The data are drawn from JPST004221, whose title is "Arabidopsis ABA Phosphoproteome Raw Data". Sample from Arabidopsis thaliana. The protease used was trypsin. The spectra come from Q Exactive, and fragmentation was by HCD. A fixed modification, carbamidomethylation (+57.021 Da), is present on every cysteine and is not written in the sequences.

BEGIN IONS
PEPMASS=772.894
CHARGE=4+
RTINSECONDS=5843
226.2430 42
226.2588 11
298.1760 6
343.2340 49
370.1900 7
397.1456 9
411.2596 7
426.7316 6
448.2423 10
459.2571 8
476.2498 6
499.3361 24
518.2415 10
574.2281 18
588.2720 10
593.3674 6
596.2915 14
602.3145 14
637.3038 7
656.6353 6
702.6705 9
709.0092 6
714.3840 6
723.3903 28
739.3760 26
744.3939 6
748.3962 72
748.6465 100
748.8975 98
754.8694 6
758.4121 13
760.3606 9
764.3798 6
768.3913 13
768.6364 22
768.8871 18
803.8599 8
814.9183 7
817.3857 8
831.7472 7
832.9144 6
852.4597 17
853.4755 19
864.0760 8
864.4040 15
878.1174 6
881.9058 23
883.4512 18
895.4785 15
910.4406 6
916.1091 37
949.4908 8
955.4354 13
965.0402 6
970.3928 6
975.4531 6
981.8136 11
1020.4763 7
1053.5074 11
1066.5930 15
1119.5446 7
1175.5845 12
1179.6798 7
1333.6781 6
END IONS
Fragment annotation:
| m/z | ion |
|---|---|
| 748.6465 | p-H3PO4++++ iso1 |
| 748.8975 | p-H3PO4++++ iso2 |
| 748.3962 | p-H3PO4++++ |
| 343.2340 | y3 |
| 916.1091 | b24+++ |
| 739.3760 | y7 |
| 881.9058 | b15++ |
| 768.6364 | p-NH3++++ |
| 768.8871 | p-NH3++++ iso1 |
| 852.4597 | y8 |
| 1066.5930 | y10 |
| 596.2915 | b9++ |
| 602.3145 | y6 |
| 768.3913 | p-H2O++++ |
| 955.4354 | b16++ |
| 1175.5845 | b20++ |
| 1053.5074 | b18-H2O++ |
| 588.2720 | b15+++ |
| 760.3606 | b13++ |
| 397.1456 | int(HGSD) |
| 817.3857 | b14++ |
| 949.4908 | y18++ |
| 370.1900 | y7++ |
| 1179.6798 | y11 |
| 637.3038 | b16+++ |
| 426.7316 | y8++ |
| 832.9144 | b15-H3PO4++ |
Ranked matches:
#1 RRPVRPS(+79.97)FDAAADNEFITLLHGSDPVK (confidence 90%)
PTMs: phosphorylation on S7; Calculated monoisotopic mass: 3087.5291 Da; Matched intensity: 62%; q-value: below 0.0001; Precursor neutral mass: 3087.547 Da